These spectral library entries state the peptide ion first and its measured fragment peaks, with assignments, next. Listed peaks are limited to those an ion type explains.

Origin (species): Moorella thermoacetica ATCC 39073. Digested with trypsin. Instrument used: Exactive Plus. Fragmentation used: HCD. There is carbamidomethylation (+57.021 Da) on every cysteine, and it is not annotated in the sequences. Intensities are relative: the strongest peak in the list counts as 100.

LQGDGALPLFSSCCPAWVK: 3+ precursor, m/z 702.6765
147.113  59 [y1]
157.133  12 [int(AL-CO)]
159.091  54 [Imm-W]
169.097  15 [int(PA)]
183.149  66 [int(LP-CO)]
185.129  12 [int(AL)]
207.113  19 [int(FS-CO)]
211.144  62 [int(LP)]
214.154  16 [a2]
225.123  35 [b2-NH3]
235.107  18 [int(FS)]
242.149  51 [b2]
246.181  45 [y2]
299.172  11 [b3]
301.114  15 [int(QGD)]
329.126  12 [int(CPA)]
339.202  11 [int(GALP)]
355.176  31 [int(PAW)]
358.213  15 [int(PLF)]
386.203  22 [a4]
396.184  12 [b4-H2O]
414.196  22 [b4]
432.261  32 [y3]
445.246  10 [int(PLFS)]
454.244  18 [int(PAWV)]
460.710  10 [y7(2+)]
514.264  11 [a6]
515.203  12 [int(CPAW)]
524.240  16 [b6-H2O]
525.229  45 [b6-NH3]
542.255  27 [b6]
600.349  100 [y5]
627.342  21 [a7]
637.330  34 [b7-H2O]
638.318  25 [b7-NH3]
655.340  96 [b7]
752.392  20 [b8]
760.379  49 [y6]
847.464  14 [b9-H2O]
865.479  44 [b9]
920.407  45 [y7]
1007.442  56 [y8]
1094.473  87 [y9]
1241.542  49 [y10]
Chance of being right: 99%

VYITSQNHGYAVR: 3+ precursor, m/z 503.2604
110.071  13 [Imm-H]
112.087  5 [Imm-R-NH3]
136.076  100 [Imm-Y]
158.092  7 [y1-NH3]
175.119  38 [y1]
235.144  72 [a2]
263.138  26 [b2]
345.224  6 [y3]
351.688  5 [y6(2+)]
408.709  5 [y7(2+)]
464.225  8 [y8-NH3(2+)]
507.248  5 [y9-H2O(2+)]
507.741  7 [y9-NH3(2+)]
516.254  30 [y9(2+)]
557.773  5 [y10-H2O(2+)]
558.266  12 [y10-NH3(2+)]
565.308  27 [y5]
566.777  43 [y10(2+)]
614.313  5 [y11-H2O(2+)]
614.809  8 [y11-NH3(2+)]
623.319  23 [y11(2+)]
702.366  17 [y6]
704.851  6 [y12(2+)]
816.411  20 [y7]
944.467  7 [y8]
1031.501  14 [y9]
1132.543  9 [y10]
Chance of being right: 99%

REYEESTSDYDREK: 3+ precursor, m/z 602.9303
129.102  100 [y1-H2O]
130.086  5 [y1-NH3]
136.075  22 [Imm-Y]
147.112  4 [y1]
355.678  18 [y5(2+)]
388.661  6 [b6-H2O(2+)]
432.258  10 [y3]
449.214  5 [b3]
547.282  20 [y4]
578.258  19 [b4]
707.292  34 [b5]
710.346  28 [y5]
776.324  17 [b6-H2O]
794.330  17 [b6]
825.373  19 [y6]
877.364  7 [b7-H2O]
912.406  18 [y7]
1097.438  9 [b9]
Chance of being right: 99%

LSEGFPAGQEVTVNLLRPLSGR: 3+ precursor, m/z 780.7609
173.128  4 [a2]
175.119  7 [y1]
183.113  3 [b2-H2O]
201.123  7 [b2]
232.140  2 [y2]
274.102  7 [int(SEG)]
312.155  3 [b3-H2O]
354.175  2 [int(PAGQ)]
369.176  3 [b4-H2O]
387.186  3 [b4]
414.201  2 [int(GQEV)]
421.171  4 [int(SEGF)]
506.260  8 [a5]
516.247  3 [b5-H2O]
529.309  4 [y5]
534.252  2 [b5]
613.375  2 [y11(2+)]
662.905  5 [y12(2+)]
727.429  5 [y13(2+)]
791.455  3 [y14(2+)]
819.967  15 [y15(2+)]
855.485  11 [y16(2+)]
895.006  3 [y17-H2O(2+)]
895.503  7 [y17-NH3(2+)]
904.011  100 [y17(2+)]
977.545  5 [y18(2+)]
1006.056  11 [y19(2+)]
1070.580  5 [y20(2+)]
1114.092  3 [y21(2+)]
Chance of being right: 99%

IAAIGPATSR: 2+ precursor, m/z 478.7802
70.066  27 [Imm-P]
74.061  7 [Imm-T]
86.097  100 [Imm-L/I]
112.087  4 [Imm-R-NH3]
115.087  7 [int(AA-CO)]
127.087  2 [int(GP-CO)]
141.102  2 [int(PA-CO)]
143.081  4 [int(AA)]
143.118  3 [int(IG-CO)]
155.081  5 [int(GP)]
157.110  1 [y1-H2O]
157.133  44 [a2]
158.092  4 [y1-NH3]
169.097  2 [int(PA)]
171.112  3 [int(IG)]
173.092  3 [int(AT)]
175.119  23 [y1]
185.128  55 [b2]
226.118  2 [int(GPA)]
242.149  4 [int(AIG)]
256.165  36 [b3]
262.151  2 [y2]
266.148  7 [y5(2+)]
294.659  4 [y6(2+)]
313.187  6 [int(AAIG)]
351.202  2 [y7(2+)]
363.203  2 [y3]
434.240  2 [y4]
514.262  2 [y5-NH3]
531.289  22 [y5]
570.299  2 [y6-H2O]
571.284  3 [y6-NH3]
588.309  58 [y6]
701.394  16 [y7]
772.430  22 [y8]
843.467  10 [y9]
Chance of being right: 99%